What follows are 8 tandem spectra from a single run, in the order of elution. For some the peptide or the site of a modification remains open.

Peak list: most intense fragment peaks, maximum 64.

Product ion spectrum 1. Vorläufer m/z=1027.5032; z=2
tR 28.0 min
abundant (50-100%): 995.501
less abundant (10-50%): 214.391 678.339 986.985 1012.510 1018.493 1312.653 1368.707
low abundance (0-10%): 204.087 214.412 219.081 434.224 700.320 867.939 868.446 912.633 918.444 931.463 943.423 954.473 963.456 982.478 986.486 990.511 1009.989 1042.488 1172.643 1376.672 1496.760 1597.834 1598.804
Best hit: M(+15.99)ATHTQGTVVPSKPFSAEK, carrying a sodium ion in place of a proton (+21.982 Da) at an undetermined site
Confidence: strong
Close rivals: none
Marked peaks: b2+ 219.081; y6+ 700.320; y16++ 867.939; y16++ iso1 868.446; b9+ 943.423; parent-CH4SO++ 995.501; y9+ 1012.510; parent-H2O++ 1018.493; b10+ 1042.488; y13+ 1368.707; y14+ 1496.760; y15+ 1597.834; b15+ 1598.804

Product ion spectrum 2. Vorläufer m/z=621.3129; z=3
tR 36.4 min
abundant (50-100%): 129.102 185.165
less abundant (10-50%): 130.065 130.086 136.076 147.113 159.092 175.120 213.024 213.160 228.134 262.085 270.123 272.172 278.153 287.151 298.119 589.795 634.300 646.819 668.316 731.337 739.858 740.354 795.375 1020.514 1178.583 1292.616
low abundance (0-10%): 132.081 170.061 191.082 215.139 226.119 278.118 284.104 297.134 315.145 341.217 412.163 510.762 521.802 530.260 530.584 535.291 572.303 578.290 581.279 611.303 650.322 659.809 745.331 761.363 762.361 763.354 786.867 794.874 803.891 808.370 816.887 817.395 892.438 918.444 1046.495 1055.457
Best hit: unknown

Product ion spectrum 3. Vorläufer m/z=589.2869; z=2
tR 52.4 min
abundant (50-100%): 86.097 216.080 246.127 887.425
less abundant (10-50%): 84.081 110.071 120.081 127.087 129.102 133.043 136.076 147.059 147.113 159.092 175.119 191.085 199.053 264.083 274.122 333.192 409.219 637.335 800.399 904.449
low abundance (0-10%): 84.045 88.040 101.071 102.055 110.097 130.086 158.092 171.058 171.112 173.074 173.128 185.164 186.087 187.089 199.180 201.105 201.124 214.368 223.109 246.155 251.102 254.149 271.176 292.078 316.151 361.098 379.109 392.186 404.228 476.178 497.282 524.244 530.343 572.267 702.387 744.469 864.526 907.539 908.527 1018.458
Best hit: (+43.01)-MVSDIANAWK
Confidence: strong
Close rivals: none
Modified residues: carbamylation on the N-terminus; Cleavages seen: 6 of 9; Species: Dreissena polymorpha
Marked peaks: imm K-NH3 84.081; imm L/I 86.097; imm D 88.040; y1-H2O+ 129.102; y1-NH3+ 130.086; a1+ 147.059; y1+ 147.113; internal AN-CO 158.092; imm W 159.092; internal AN 186.087; a2+ 246.127; b2+ 274.122; internal SDI 316.151; y2+ 333.192; y3+ 404.228; y7++ 409.219; b4+ 476.178; y6+ 702.387; y7-NH3+ 800.399; y8-NH3+ 887.425; y8+ 904.449

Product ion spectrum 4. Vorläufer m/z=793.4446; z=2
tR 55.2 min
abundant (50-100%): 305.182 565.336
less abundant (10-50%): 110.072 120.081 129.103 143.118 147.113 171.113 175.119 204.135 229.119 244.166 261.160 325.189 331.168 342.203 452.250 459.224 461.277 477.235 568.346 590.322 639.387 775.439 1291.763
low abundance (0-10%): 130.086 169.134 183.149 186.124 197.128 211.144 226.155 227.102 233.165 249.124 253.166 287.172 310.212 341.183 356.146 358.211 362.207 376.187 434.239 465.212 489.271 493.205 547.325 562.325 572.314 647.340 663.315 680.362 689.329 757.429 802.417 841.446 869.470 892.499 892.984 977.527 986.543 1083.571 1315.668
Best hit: KSTSRVIMDPLNPK
Confidence: moderate
Close rivals: none
Marked peaks: y1-H2O+ 129.103; y1-NH3+ 130.086; y1+ 147.113; y2-H2O+ 226.155; y2+ 244.166; y3-NH3+ 341.183; y3+ 358.211; y5+ 568.346

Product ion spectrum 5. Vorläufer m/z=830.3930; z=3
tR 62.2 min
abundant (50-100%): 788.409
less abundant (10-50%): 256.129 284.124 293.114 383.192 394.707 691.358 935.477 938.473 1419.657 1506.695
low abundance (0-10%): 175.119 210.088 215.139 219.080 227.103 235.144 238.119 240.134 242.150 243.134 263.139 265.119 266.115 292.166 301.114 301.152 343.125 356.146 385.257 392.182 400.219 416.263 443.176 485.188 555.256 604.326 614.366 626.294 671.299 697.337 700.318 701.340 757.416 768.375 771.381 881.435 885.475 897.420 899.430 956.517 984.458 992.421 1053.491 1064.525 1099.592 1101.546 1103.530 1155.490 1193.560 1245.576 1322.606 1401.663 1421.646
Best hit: K(+43.01)EVYEYKSPEEEFPSGMLQR
Confidence: weak
Close rivals: (+43.01)-KEVYEYKSPEEEFPSGMLQR - weak
Positional isomers that this scan does not fully resolve.
Species: Dreissena polymorpha
Marked peaks under the best match: y1+ 175.119; internal PE 227.103; internal VY-CO 235.144; internal LQ 242.150; internal VY 263.139; internal YE-CO 265.119; b2-NH3+ 284.124; internal YK 292.166; internal YE 293.114; b2+ 301.152; internal PEE 356.146; b3-NH3+ 383.192; internal EVY 392.182; y7++ 394.707; b3+ 400.219; y3+ 416.263; internal SPEE 443.176; internal PEEE 485.188; y5+ 604.326; y6+ 691.358; y7-NH3+ 771.381; y7+ 788.409; y15++ 899.430; y8+ 935.477; b8-NH3+ 1053.491; y9+ 1064.525; y10+ 1193.560; y11+ 1322.606; y12-H2O+ 1401.663; y12+ 1419.657; y13+ 1506.695

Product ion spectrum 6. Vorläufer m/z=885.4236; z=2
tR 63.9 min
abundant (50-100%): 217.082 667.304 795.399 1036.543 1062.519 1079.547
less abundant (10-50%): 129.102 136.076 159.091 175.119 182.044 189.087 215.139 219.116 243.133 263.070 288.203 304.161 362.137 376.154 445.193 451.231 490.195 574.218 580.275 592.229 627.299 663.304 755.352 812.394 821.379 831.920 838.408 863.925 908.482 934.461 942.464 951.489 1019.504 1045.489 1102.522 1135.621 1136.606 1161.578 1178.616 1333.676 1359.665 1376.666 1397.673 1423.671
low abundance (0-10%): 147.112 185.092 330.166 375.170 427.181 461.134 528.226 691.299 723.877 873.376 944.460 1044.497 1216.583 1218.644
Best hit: SEIDM(+15.99)VQIK(+43.01)SEFER
Confidence: strong
Close rivals: none
Modified residues: oxidation on M5 and carbamylation on K9; Cleavages seen: 12 of 13; Species: Dreissena polymorpha
Marked peaks: y1+ 175.119; a2+ 189.087; internal EI-CO 215.139; b2+ 217.082; internal EI 243.133; internal DM(+15.99) 263.070; y2+ 304.161; b3+ 330.166; internal DM(+15.99)V 362.137; internal M(+15.99)VQ 375.170; internal IDM(+15.99) 376.154; b4-H2O+ 427.181; b4+ 445.193; y3+ 451.231; internal DM(+15.99)VQ 490.195; b5-H2O+ 574.218; y4+ 580.275; b5+ 592.229; b6-CH4SO+ 627.299; a6+ 663.304; y5+ 667.304; b6+ 691.299; y6-NH3+ 821.379; y6+ 838.408; y7-NH3+ 934.461; y7+ 951.489; y8-NH3+ 1062.519; y8+ 1079.547; y9+ 1178.616

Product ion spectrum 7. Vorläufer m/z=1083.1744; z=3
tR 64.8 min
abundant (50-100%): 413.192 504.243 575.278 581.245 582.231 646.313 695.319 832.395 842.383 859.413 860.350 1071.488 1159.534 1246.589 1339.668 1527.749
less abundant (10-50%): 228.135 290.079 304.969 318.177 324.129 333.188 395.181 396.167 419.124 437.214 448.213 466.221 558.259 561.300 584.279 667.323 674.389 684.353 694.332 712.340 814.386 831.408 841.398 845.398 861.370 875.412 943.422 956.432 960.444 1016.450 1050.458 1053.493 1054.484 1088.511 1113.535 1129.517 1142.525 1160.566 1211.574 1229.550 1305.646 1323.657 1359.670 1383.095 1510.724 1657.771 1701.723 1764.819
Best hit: QFHADLFPDTKC(+57.02)EEPALSAQQWAAGENGK with an M+2 precursor
Confidence: very strong
Close rivals: none
Modified residues: carbamidomethylation on C12; Cleavages seen: 15 of 28; Species: Dreissena polymorpha
Marked peaks: internal C(+57.02)E 290.079; y3+ 318.177; internal HAD 324.129; b3-H2O+ 395.181; b3-NH3+ 396.167; b3+ 413.192; internal C(+57.02)EE 419.124; internal HADL 437.214; b4-H2O+ 466.221; y5+ 504.243; y6-NH3+ 558.259; y6+ 575.278; b5-H2O+ 581.245; b5-NH3+ 582.231; y7+ 646.313; b6-H2O+ 694.332; b6-NH3+ 695.319; b6+ 712.340; y8-H2O+ 814.386; a7+ 831.408; y8+ 832.395; b7-H2O+ 841.398; b7-NH3+ 842.383; b7+ 859.413; y9-NH3+ 943.422; y9+ 960.444; b9-H2O+ 1053.493; b9-NH3+ 1054.484; b9+ 1071.488; y10+ 1088.511; y11-NH3+ 1142.525; y11+ 1159.534; y12-NH3+ 1229.550; y12+ 1246.589; y13+ 1359.670; y15-NH3+ 1510.724; y15+ 1527.749; b14-NH3+ 1701.723

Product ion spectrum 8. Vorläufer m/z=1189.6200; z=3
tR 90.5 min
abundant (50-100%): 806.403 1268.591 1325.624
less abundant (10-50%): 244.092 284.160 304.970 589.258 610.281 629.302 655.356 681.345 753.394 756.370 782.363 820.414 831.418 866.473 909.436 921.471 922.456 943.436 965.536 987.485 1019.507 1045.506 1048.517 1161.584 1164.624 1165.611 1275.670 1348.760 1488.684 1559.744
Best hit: ILIPGITDTVAPLTEEETLAYGPIDFDMEVFR with an M+1 precursor
Confidence: weak
Close rivals: none
Marked peaks: y5+ 681.345; y7+ 943.436; y10+ 1268.591; y11+ 1325.624; y12+ 1488.684; y13+ 1559.744

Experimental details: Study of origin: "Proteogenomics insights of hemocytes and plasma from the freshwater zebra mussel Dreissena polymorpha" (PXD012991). Species of origin: Dreissena polymorpha. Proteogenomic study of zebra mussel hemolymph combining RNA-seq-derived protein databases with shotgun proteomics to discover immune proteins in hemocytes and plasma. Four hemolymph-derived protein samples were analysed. Enzyme: trypsin. The mass spectrometer was Q Exactive.